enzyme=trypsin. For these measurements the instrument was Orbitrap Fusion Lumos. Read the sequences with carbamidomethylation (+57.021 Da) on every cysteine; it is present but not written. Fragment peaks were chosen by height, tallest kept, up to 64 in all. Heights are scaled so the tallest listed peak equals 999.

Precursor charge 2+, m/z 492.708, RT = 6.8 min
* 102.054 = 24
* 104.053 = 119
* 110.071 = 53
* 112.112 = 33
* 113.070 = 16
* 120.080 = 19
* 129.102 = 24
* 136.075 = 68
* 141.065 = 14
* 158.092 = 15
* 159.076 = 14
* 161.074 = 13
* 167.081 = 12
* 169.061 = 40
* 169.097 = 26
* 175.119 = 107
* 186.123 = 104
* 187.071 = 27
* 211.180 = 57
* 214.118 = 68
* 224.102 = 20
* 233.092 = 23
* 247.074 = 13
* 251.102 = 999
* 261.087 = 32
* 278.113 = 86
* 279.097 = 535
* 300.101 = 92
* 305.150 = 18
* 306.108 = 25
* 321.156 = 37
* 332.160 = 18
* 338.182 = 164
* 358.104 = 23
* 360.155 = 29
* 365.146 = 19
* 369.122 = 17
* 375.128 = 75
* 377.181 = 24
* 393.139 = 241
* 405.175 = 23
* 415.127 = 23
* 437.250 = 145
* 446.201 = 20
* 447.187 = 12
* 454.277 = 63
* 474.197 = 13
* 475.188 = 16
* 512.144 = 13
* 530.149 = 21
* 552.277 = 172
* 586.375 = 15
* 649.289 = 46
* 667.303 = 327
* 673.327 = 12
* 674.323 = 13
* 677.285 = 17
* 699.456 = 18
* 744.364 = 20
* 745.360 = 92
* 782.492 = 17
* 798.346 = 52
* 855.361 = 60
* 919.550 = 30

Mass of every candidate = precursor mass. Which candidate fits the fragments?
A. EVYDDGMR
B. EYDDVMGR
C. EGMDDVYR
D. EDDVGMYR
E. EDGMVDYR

Choice C (EGMDDVYR). Matching the b and y ions to the spectrum gives 2 for A, 2 for B, 8 for C, 3 for D and 4 for E.

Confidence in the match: high
Peak labels:
a1: 102.05
immonium M: 104.05
immonium Y: 136.08
y1-NH3: 158.09
a2: 159.08
b2-H2O: 169.06
y1: 175.12
b2: 187.07
b3-H2O: 300.10
y2-NH3: 321.16
y2: 338.18
b4-H2O: 415.13
y3: 437.25
b5-H2O: 530.15
y4: 552.28
y5-H2O: 649.29
y5: 667.30
y6: 798.35
y7: 855.36